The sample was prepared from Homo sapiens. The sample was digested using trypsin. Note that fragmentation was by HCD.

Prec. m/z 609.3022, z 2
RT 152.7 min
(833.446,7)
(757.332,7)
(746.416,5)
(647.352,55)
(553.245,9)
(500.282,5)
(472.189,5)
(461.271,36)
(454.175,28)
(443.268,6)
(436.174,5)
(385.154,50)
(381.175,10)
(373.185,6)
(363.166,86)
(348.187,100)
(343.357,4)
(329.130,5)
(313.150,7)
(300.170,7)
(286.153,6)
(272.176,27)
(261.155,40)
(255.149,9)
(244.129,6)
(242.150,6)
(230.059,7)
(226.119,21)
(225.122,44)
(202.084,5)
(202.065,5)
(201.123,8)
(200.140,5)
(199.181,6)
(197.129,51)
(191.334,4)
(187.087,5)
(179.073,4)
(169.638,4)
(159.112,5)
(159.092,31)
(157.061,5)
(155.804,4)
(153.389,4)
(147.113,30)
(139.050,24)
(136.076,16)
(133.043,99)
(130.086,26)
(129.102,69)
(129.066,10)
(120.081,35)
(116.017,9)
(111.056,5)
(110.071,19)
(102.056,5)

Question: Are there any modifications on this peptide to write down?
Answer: Yes, this peptide carries cyclisation to pyroglutamate on the N-terminus and carbamidomethylation on C3.

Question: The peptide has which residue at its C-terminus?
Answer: It is lysine (K).

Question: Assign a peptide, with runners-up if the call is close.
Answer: [Gln->pyro-Glu]-QLC[Carbamidomethyl]SVWISNK
How sure: 99%

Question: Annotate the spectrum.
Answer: {"y1-H2O": 129.102, "y1-NH3": 130.086, "imm C(cam)": 133.043, "y1": 147.113, "imm W": 159.092, "a2": 197.129, "int(IS)": 201.123, "int(SN)": 202.084, "b2": 225.122, "y2-NH3": 244.129, "y2": 261.155, "int(WI-CO)": 272.176, "int(VW)": 286.153, "int(WI)": 300.170, "y3": 348.187, "int(SVW)": 373.185, "b3": 385.154, "y4-H2O": 443.268, "b4-H2O": 454.175, "y4": 461.271, "b4": 472.189, "b5-H2O": 553.245, "y5": 647.352, "y6": 746.416, "b6": 757.332, "y7": 833.446}